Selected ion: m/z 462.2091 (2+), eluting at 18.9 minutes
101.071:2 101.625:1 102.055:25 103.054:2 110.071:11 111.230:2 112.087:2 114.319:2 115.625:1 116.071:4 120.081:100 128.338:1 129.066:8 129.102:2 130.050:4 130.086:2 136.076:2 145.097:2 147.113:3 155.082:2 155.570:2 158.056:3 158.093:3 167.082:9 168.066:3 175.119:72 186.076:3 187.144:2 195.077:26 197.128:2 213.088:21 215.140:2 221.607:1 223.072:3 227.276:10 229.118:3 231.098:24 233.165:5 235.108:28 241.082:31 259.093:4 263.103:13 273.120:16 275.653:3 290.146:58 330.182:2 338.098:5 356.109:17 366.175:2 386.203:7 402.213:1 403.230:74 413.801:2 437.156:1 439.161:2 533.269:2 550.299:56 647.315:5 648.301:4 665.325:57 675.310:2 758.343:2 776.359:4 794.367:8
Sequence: EEDFIDR
ID confidence: high, 99%
Modifications: none
Elemental formula: C39H58N10O16
Share of listed intensity explained: 79%
Bond coverage: 6 of 6
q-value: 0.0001
Neutral mass: 922.404 Da
Stretches of unproven order: none
Ion assignments: 175.119 y1+, 290.146 y2+, 403.230 y3+, 550.299 y4+, 275.653 y4++, 665.325 y5+, 794.367 y6+, 259.093 b2+, 158.093 y1-NH3+, 273.120 y2-NH3+, 386.203 y3-NH3+, 533.269 y4-NH3+, 647.315 y5-H2O+, 648.301 y5-NH3+, 776.359 y6-H2O+, 241.082 b2-H2O+, 356.109 b3-H2O+, 102.055 a1+, 231.098 a2+, 229.118 internal ID, 235.108 internal DF-CO, 263.103 internal DF, 112.087 imm(R-NH3), 120.081 imm(F)

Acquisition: Digestion was done with trypsin. Fragmented using HCD.